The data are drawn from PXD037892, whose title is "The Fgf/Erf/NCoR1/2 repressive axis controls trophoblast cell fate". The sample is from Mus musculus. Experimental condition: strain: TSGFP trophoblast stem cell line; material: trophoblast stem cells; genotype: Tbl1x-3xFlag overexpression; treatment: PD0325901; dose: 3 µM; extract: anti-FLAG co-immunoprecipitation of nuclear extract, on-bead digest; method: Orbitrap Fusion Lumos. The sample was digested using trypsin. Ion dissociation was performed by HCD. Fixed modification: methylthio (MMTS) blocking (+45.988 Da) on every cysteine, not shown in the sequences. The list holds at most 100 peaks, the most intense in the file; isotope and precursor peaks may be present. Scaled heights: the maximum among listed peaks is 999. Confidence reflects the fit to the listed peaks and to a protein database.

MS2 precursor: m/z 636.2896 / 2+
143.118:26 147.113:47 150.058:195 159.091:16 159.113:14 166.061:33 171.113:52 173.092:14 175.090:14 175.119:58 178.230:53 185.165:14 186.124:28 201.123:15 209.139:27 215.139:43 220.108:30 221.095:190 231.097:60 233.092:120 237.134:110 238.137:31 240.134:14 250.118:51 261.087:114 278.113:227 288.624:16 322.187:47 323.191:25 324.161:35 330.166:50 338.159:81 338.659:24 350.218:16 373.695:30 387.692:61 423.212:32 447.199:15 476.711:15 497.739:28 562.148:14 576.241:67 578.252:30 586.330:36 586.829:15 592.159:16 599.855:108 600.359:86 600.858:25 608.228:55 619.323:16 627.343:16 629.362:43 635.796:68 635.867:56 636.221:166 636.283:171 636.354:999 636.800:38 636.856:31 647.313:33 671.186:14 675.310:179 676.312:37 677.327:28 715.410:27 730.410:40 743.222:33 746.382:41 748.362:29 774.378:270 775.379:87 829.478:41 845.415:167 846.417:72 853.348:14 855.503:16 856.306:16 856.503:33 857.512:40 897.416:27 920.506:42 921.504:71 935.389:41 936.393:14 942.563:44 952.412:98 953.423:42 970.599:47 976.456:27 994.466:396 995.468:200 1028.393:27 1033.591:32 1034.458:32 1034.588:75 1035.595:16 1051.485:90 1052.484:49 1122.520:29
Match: YNPPDHEVVAM
Reliability: confident
Modifications: none
Chemical formula: C56H82N14O18S
Precursor mass error: -0.5 ppm
Cleavages seen: 6 of 10
Order not shown by the fragments: Y1-N2, P4-E7
Labelled peaks: 150.058 [y1] | 221.095 [y2] | 250.118 [a2] | 261.087 [b2-17] | 278.113 [b2] | 447.199 [internal-PPDH] | 476.711 [b8^2] | 497.739 [y9^2] | 576.241 [internal-PPDHE] | 675.310 [internal-PPDHEV] | 676.312 [internal-PPDHEV isotope] | 677.327 [internal-PDHEVV] | 853.348 [b7] | 897.416 [y8] | 935.389 [b8-17] | 936.393 [b8-17 isotope] | 952.412 [b8] | 953.423 [b8 isotope] | 976.456 [y9-18] | 994.466 [y9] | 995.468 [y9 isotope] | 1034.458 [b9-17] | 1051.485 [b9] | 1052.484 [b9 isotope] | 1122.520 [b10]